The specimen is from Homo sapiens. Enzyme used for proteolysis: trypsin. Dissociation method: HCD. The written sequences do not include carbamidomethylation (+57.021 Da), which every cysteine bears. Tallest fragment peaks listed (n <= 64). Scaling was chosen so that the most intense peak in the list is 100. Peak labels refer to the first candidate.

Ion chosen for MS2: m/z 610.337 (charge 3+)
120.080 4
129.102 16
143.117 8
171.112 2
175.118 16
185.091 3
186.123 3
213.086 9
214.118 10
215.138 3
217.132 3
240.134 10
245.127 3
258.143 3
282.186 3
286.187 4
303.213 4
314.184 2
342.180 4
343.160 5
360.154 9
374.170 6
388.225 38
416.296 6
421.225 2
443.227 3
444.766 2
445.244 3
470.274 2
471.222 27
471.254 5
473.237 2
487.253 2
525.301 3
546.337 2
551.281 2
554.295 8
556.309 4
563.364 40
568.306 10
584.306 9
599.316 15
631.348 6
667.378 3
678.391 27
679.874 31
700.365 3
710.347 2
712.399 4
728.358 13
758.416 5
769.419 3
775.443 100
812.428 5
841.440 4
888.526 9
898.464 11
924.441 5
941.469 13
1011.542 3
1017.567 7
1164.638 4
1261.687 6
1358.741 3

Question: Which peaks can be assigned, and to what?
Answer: y6 at 775.44, y4 at 563.36, y6++ at 388.23, y11++ at 679.87, int(PPFE) at 471.22, y5 at 678.39, y1 at 175.12, b8 at 941.47, b5 at 568.31, int(EK-H2O) at 240.13, b2 at 214.12, y7 at 888.53, int(PPFEL) at 584.31, int(PD) at 213.09, int(PDF) at 360.15, y8 at 1017.57, y10 at 1261.69, y10++ at 631.35, int(PFE) at 374.17, y3 at 416.30, b3 at 343.16, b4 at 471.25, b7 at 812.43, y6-NH3 at 758.42, b8-NH3 at 924.44, y9 at 1164.64, y2 at 303.21, y2-NH3 at 286.19, int(PPF) at 342.18, F immonium at 120.08, a2 at 186.12, y11 at 1358.74, int(PF) at 245.13, int(EK) at 258.14, int(PD-CO) at 185.09, y4++ at 282.19, int(PF-CO) at 217.13, y7++ at 444.77, int(LPDF) at 473.24, y4-NH3 at 546.34, b5-NH3 at 551.28, int(KPPF) at 470.27, int(PFEL) at 487.25

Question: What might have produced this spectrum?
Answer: [Carbamyl]-GIEKPPFELPDFIKR - firm

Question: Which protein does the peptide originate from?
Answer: Splicing factor 3B subunit 2 (SF3B2, Q13435), residues 516 to 530.